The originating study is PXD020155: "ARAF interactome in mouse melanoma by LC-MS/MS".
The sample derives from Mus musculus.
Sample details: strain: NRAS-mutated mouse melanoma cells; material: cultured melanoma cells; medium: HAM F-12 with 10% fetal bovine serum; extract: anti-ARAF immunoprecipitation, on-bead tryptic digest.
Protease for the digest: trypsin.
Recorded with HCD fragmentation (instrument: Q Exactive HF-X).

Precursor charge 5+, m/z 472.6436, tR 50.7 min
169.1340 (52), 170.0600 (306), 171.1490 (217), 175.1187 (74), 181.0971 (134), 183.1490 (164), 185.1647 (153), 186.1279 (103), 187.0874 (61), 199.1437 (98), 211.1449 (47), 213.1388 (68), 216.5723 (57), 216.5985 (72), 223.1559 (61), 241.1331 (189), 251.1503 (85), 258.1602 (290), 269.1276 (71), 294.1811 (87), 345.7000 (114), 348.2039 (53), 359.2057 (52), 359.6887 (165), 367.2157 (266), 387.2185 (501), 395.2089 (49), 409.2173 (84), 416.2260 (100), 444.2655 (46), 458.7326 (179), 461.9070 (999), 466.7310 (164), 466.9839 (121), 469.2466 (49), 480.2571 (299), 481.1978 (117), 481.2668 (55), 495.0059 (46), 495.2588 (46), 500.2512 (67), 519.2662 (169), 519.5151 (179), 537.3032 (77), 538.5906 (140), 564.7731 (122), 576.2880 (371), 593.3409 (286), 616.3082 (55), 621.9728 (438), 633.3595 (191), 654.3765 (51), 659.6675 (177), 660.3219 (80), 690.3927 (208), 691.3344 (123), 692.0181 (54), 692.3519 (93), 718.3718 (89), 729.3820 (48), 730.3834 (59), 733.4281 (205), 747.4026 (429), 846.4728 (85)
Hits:
- WVPLHLDDVRPDSQERPGSR, probability 99%
Modifications: none | Molecular formula: C102H159N33O32 | Theoretical neutral mass: 2358.1829 Da | Error: -0.5 ppm | Organism: Mus musculus | Residues the ladder does not order: W1-V2, V9-R10, P11-D12, S13-R16, P17-S19
Explained peaks:
175.1187,y1
258.1602,a2
348.2039,PLH internal
416.2260,y4
458.7326,y8^2+
461.9070,y12^3+
500.2512,y13^3+
538.5906,y14^3+
564.7731,y10^2+
576.2880,y15^3+
621.9728,y16^3+
659.6675,y17^3+
692.0181,y18^3+
692.3519,y12^2+